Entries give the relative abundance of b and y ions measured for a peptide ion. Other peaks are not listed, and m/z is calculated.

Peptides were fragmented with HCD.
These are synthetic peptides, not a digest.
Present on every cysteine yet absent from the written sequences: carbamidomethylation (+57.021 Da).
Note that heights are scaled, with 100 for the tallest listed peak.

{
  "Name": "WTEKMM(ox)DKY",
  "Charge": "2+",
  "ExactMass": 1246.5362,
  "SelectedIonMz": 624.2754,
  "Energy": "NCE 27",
  "data": [[182.081, 85, "y(1)"], [288.134, 63, "b(2)"], [310.176, 89, "y(2)"], [417.177, 12, "b(3)"], [425.203, 16, "y(3)"], [531.236, 58, "y(8)²⁺"], [533.738, 79, "b(8)²⁺"], [703.279, 32, "y(5)"], [823.348, 15, "b(6)"], [831.374, 45, "y(6)"], [938.375, 100, "b(7)"], [960.417, 100, "y(7)"], [1061.464, 94, "y(8)"], [1066.470, 45, "b(8)"]]
}

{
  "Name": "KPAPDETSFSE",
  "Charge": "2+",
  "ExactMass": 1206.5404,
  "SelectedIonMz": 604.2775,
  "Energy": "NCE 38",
  "data": [[148.060, 86, "y(1)"], [226.155, 11, "b(2)"], [235.092, 100, "y(2)"], [255.140, 1, "b(5)²⁺"], [297.192, 17, "b(3)"], [319.661, 1, "b(6)²⁺"], [370.185, 1, "b(7)²⁺"], [382.161, 3, "y(3)"], [394.245, 1, "b(4)"], [413.701, 1, "b(8)²⁺"], [469.193, 1, "y(4)"], [487.235, 1, "b(9)²⁺"], [509.272, 8, "b(5)"], [530.751, 1, "b(10)²⁺"], [638.314, 7, "b(6)"], [739.362, 7, "b(7)"], [826.394, 21, "b(8)"], [973.463, 11, "b(9)"], [1060.495, 3, "b(10)"]]
}

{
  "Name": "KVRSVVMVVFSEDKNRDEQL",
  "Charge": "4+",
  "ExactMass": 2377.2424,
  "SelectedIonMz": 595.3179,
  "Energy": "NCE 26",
  "data": [[132.102, 17, "y(1)"], [260.160, 2, "y(2)"], [285.690, 5, "b(5)²⁺"], [335.224, 30, "b(6)²⁺"], [400.744, 29, "b(7)²⁺"], [450.278, 52, "b(8)²⁺"], [451.738, 4, "y(7)²⁺"], [460.885, 3, "y(11)³⁺"], [493.907, 5, "y(12)³⁺"], [499.813, 20, "b(9)²⁺"], [509.252, 10, "y(8)²⁺"], [526.930, 3, "y(13)³⁺"], [570.372, 10, "b(5)"], [570.610, 5, "y(14)³⁺"], [573.347, 6, "b(10)²⁺"], [616.863, 3, "b(11)²⁺"], [617.289, 25, "y(10)²⁺"], [664.023, 5, "b(17)³⁺"], [669.441, 16, "b(6)"], [690.823, 100, "y(11)²⁺"], [707.037, 6, "b(18)³⁺"], [717.700, 3, "y(18)³⁺"], [738.898, 4, "b(13)²⁺"], [740.357, 87, "y(12)²⁺"], [749.723, 8, "b(19)³⁺"], [750.723, 20, "y(19)³⁺"], [774.374, 6, "y(6)"], [789.892, 57, "y(13)²⁺"], [800.481, 15, "b(7)"], [855.412, 42, "y(14)²⁺"], [899.549, 14, "b(8)"], [902.469, 3, "y(7)"], [904.946, 3, "y(15)²⁺"]]
}

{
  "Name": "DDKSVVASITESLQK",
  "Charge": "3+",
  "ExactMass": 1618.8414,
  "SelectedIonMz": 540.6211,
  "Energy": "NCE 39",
  "data": [[138.089, 2, "y(2)²⁺"], [147.113, 27, "y(1)"], [231.061, 3, "b(2)"], [275.171, 29, "y(2)"], [359.156, 13, "b(3)"], [388.255, 15, "y(3)"], [401.701, 2, "b(8)²⁺"], [446.188, 19, "b(4)"], [475.287, 50, "y(4)"], [545.257, 37, "b(5)"], [604.330, 33, "y(5)"], [644.325, 23, "b(6)"], [705.378, 100, "y(6)"], [715.362, 13, "b(7)"], [802.394, 9, "b(8)"], [818.462, 12, "y(7)"], [905.494, 11, "y(8)"], [976.531, 2, "y(9)"]]
}

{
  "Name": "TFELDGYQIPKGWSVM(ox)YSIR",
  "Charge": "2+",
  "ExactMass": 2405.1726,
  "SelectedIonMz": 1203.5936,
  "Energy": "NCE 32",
  "data": [[175.119, 13, "y(1)"], [249.123, 12, "b(2)"], [378.166, 21, "b(3)"], [606.277, 12, "b(5)"], [670.345, 10, "y(11)²⁺"], [675.340, 10, "b(12)²⁺"], [826.362, 14, "b(7)"], [871.434, 18, "y(7)"], [900.959, 19, "y(15)²⁺"], [954.420, 13, "b(8)"], [1067.504, 19, "b(9)"], [1114.535, 14, "y(9)"], [1339.683, 100, "y(11)"], [1452.767, 9, "y(12)"], [1580.825, 10, "y(13)"]]
}

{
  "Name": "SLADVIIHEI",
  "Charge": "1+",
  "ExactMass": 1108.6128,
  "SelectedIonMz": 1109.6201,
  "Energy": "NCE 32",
  "data": [[387.187, 54, "b(4)"], [398.203, 100, "y(3)"], [486.256, 67, "b(5)"], [511.287, 49, "y(4)"], [599.340, 42, "b(6)"]]
}

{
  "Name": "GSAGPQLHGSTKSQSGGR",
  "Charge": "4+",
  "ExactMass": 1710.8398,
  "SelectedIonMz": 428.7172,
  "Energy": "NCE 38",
  "data": [[145.061, 27, "b(2)"], [175.119, 12, "y(1)"], [188.601, 1, "y(4)²⁺"], [216.098, 10, "b(3)"], [232.140, 4, "y(2)"], [273.119, 2, "b(4)"], [289.162, 17, "y(3)"], [296.146, 1, "y(6)²⁺"], [360.193, 6, "y(7)²⁺"], [367.851, 7, "y(11)³⁺"], [376.194, 63, "y(4)"], [410.717, 2, "y(8)²⁺"], [454.233, 2, "y(9)²⁺"], [480.583, 5, "y(14)³⁺"], [482.744, 23, "y(10)²⁺"], [499.590, 4, "y(15)³⁺"], [504.252, 31, "y(5)"], [551.273, 52, "y(11)²⁺"], [552.280, 9, "y(17)³⁺"], [591.284, 100, "y(6)"], [607.815, 9, "y(12)²⁺"], [671.845, 2, "y(13)²⁺"], [719.379, 15, "y(7)"], [720.371, 9, "y(14)²⁺"], [820.427, 14, "y(8)"], [907.459, 16, "y(9)"], [964.481, 51, "y(10)"], [1101.540, 8, "y(11)"]]
}